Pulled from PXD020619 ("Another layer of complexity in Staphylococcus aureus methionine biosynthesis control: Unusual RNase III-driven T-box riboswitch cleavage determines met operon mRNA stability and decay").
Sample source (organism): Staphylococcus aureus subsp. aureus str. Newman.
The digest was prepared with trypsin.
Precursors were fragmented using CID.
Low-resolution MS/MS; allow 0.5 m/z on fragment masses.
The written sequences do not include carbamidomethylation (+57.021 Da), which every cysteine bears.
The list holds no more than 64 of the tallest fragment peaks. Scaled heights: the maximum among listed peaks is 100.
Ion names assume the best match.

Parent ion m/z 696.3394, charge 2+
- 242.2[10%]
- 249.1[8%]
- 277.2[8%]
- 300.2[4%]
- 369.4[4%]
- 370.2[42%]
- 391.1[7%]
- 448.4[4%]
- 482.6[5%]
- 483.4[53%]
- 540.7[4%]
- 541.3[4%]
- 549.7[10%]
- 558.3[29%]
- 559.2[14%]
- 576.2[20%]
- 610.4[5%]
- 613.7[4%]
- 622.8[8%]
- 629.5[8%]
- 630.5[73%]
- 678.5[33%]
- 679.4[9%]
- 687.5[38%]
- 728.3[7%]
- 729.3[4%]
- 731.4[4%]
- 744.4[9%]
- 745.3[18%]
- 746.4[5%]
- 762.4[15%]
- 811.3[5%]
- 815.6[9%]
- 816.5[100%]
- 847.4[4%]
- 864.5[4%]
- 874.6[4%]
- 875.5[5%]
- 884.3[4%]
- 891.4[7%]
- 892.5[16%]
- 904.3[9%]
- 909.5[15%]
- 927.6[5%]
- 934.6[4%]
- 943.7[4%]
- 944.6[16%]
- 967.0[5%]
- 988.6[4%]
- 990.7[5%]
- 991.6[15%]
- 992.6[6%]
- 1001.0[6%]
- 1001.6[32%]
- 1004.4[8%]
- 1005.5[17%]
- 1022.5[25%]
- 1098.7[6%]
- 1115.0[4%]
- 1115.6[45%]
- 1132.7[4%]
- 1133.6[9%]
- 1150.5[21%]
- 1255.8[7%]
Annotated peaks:
242.2 → y2 +GR(+10.01)
370.2 → y3 +Q
483.4 → y4 +I
630.5 → y5 +F
816.5 → y6 +W
944.6 → y7 +Q
1001.6 → y8 +G
1115.6 → y9 +N
622.8 → y10^2 +E
277.2 → b2 +FE
391.1 → b3 +N
448.4 → b4 +G
576.2 → b5 +Q
762.4 → b6 +W
909.5 → b7 +F
1022.5 → b8 +I
1150.5 → b9 +Q
927.6 → y7-NH3
1098.7 → y9-NH3
744.4 → b6-H2O
745.3 → b6-NH3
891.4 → b7-H2O
892.5 → b7-NH3
1005.5 → b8-NH3
1132.7 → b9-H2O
1133.6 → b9-NH3
249.1 → a2
558.3 → b5-H2O or y9^2
687.5 → precursor-H2O^2
746.4 → b6-NH3 isotope
Assignment: FENGQWFIQGR(+10.01) [99%]
Modified residues: a heavy SILAC label on R11
Elemental formula: C58[13C]6H88N14[15N]4O17
Precursor mass error: -1.1 ppm
Intensity explained: 74%
Cleavages seen: 9 of 10
From protein: D-alanine--D-alanyl carrier protein ligase (dltA, A6QFE3)
Taxon: Staphylococcus aureus
Order not shown by the fragments: G10-R11